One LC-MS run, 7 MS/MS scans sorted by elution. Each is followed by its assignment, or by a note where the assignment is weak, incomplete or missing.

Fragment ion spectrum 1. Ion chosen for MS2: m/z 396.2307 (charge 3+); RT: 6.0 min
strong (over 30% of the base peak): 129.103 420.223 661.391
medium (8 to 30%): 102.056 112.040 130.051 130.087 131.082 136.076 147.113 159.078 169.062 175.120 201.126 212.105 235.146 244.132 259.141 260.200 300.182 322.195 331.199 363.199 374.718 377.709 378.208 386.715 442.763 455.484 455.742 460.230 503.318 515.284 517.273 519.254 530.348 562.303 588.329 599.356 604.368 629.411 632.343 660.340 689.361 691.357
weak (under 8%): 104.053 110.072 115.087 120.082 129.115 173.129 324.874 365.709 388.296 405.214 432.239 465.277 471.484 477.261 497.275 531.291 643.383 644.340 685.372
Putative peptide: unknown

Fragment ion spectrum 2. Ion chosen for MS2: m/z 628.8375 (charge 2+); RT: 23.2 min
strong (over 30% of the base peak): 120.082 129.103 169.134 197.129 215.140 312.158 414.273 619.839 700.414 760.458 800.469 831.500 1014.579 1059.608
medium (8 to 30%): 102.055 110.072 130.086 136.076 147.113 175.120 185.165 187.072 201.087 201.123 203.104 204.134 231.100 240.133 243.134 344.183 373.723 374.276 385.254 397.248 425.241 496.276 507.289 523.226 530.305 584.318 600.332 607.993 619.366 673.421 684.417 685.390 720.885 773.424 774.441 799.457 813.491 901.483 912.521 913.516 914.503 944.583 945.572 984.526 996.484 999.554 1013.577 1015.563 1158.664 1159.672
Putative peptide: QEGELGAALAAAR
Estimated confidence: low, 50%
Assigned peaks:
immonium E: 102.06
y1: 175.12
precursor-H2O++: 619.84
y8: 700.41
y9: 813.49
y11: 999.55

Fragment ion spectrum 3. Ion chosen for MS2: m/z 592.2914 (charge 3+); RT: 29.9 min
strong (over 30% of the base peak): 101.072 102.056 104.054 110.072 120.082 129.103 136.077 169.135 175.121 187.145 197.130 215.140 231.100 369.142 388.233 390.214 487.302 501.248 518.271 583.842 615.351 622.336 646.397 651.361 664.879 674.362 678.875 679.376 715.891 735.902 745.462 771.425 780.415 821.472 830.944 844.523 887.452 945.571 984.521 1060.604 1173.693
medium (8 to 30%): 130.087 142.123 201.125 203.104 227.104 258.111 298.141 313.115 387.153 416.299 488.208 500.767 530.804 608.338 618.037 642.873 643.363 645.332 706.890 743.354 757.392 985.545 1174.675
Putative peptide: ESNMAEIISVMHSAQK
Estimated confidence: low, 60%
Assigned peaks:
immonium Q: 101.07
a1: 102.06
immonium M: 104.05
immonium H: 110.07
y1-H2O: 129.10
y1-NH3: 130.09
b3-H2O: 313.12
y9++: 500.77
y8: 887.45
Looks chimeric with: ITEEQIDTVVTEIKR, charge 3, m/z 592.00; its peaks: y1 175.12, b2 215.14, y3 416.30, y6 745.46, y7 844.52, y8 945.57, y9 1060.60

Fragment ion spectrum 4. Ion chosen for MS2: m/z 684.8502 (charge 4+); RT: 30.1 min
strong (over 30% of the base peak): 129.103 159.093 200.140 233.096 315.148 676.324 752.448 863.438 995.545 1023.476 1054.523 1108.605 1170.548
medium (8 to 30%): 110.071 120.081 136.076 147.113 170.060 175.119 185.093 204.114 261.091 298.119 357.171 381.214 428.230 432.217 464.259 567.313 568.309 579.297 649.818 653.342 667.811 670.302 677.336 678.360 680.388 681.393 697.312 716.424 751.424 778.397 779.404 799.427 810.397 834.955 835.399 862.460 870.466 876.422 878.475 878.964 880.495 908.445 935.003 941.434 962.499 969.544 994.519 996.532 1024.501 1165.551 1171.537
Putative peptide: not identified
Several fragments fit a peptide of similar m/z: WQLMINGESYK, charge 2, m/z 684.84; its peaks: y1 147.11, b3 428.23, y6 697.31, y7 810.40, y8 941.43, y9 1054.52

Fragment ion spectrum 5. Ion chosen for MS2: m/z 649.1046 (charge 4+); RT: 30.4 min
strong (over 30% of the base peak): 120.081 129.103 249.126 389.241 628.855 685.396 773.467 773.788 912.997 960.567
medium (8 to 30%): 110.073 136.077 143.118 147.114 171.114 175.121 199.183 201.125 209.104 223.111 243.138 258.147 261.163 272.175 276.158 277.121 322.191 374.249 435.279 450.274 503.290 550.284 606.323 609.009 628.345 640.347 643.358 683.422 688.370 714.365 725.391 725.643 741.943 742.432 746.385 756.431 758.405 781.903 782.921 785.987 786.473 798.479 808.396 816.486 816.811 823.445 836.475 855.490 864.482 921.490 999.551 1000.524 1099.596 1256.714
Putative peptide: no confident match

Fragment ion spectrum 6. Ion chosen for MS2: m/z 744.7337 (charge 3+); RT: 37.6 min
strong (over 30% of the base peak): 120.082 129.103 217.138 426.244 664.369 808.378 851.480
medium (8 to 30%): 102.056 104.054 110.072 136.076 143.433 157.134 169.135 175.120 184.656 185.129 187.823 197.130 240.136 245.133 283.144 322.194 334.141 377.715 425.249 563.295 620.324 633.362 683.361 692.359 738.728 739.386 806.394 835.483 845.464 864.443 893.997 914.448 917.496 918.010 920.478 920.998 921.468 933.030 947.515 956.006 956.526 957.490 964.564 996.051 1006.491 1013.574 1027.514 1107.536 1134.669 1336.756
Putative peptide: unidentified

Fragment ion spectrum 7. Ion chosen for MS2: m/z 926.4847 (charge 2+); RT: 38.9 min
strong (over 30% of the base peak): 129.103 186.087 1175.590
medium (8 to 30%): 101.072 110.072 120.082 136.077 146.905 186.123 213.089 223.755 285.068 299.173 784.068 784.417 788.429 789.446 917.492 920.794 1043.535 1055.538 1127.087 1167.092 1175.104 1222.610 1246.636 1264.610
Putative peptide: KVYELIANEDPYAQAK
Estimated confidence: low, 60%
Assigned peaks:
immonium Q: 101.07
y1-H2O: 129.10
immonium Y: 136.08
internal-IAN: 299.17
b9-NH3: 1043.54
b10: 1175.59

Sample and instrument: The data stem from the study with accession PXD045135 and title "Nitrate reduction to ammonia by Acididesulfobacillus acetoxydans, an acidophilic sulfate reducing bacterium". Taxonomy: Acididesulfobacillus acetoxydans. Acididesulfobacillus acetoxydans, an acidophilic sulfate reducer, was grown with nitrate or sulfate as electron acceptor to find enzymes of dissimilatory nitrate reduction to ammonium. Comparative proteomics of four biological replicates per condition was performed. The sample: strain: DSM 29876; material: cells; medium: anoxic basal medium with glycerol and yeast extract; time: mid-exponential phase; treatment: nitrate as electron acceptor (20 mM nitrate). The digesting enzyme was trypsin. For these measurements the instrument was Orbitrap Exploris 480 and fragmentation was done by HCD.